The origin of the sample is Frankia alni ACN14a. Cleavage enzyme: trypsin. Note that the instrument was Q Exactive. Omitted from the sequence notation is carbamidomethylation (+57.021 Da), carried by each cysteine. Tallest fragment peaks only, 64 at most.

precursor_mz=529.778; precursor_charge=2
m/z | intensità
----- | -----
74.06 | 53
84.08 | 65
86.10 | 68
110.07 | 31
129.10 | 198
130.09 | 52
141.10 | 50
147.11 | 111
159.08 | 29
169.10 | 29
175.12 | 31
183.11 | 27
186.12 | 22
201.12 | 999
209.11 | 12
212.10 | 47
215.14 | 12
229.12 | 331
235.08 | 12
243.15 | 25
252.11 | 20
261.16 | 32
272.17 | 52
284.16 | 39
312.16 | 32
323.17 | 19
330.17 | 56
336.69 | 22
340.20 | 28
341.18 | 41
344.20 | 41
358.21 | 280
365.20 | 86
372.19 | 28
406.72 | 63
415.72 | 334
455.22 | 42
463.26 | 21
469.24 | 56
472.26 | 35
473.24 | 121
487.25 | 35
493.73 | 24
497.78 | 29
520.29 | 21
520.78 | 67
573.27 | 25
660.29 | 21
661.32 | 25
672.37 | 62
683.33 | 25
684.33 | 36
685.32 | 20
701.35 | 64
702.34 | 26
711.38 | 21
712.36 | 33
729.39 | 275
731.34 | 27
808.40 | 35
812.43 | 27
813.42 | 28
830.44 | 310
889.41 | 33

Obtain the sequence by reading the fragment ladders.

Given a precursor m/z of 529.778 and a charge of 2+, the neutral mass equals 1057.541 Da.

Stepping through the y ions from the C-terminus, beginning from water plus a proton (19.018):
y1 147.11: +128.09 = K
y2 261.16: +114.05 = N
y3 358.21: +97.05 = P
y4 487.25: +129.04 = E
y6 672.37: +185.12 = a gap consistent with G + K
y7 729.39: +57.02 = G
y8 830.44: +101.05 = T
Subtract the last y ion from the whole peptide (MH+): 228.11 = a gap consistent with D + L/I, or E + V, or M + P

We read the b series from the N-terminus, starting from a proton (1.007):
b2 229.12: +228.11 = a gap consistent with D + L/I, or E + V, or M + P
b3 330.17: +101.05 = T
b 701.35: +371.18 = residues left unassigned
Gap from the last b ion to MH+ - H2O: 339.19 = residues left unassigned

Together the steps give <228.11>TG<185.12>EPNK, with each open stretch written as its mass.

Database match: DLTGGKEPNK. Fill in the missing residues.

The gap of 228.11 is DL, calculated 228.111.
The gap of 185.12 is GK, calculated 185.116.
Total: 1057.540 Da calculated, 1057.541 Da from the precursor.

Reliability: firm, 99%
Explained peaks: 201.12 a(2); 415.72 y(8)^2+; 229.12 b(2); 830.44 y(8); 358.21 y(3); 729.39 y(7); 129.10 y(1)-H2O; 147.11 y(1); 365.20 y(7)^2+; 86.10 imm(L/I); 520.78 parent-H2O^2+; 84.08 imm(K-NH3); 701.35 b(7); 406.72 y(8)-H2O^2+; 672.37 y(6); 330.17 b(3); 469.24 y(4)-H2O; 74.06 imm(T); 130.09 y(1)-NH3; 212.10 int PN; 341.18 y(3)-NH3; 344.20 int TGGK; 487.25 y(4); 472.26 y(9)^2+; 712.36 y(7)-NH3; 312.16 b(3)-H2O; 261.16 y(2); 159.08 int TG; 340.20 y(3)-H2O; 372.19 int GGKE; 813.42 y(8)-NH3; 812.43 y(8)-H2O; 683.33 b(7)-H2O; 243.15 y(2)-H2O; 186.12 int GK; 336.69 y(6)^2+; 711.38 y(7)-H2O; 463.26 y(9)-H2O^2+; 215.14 int LT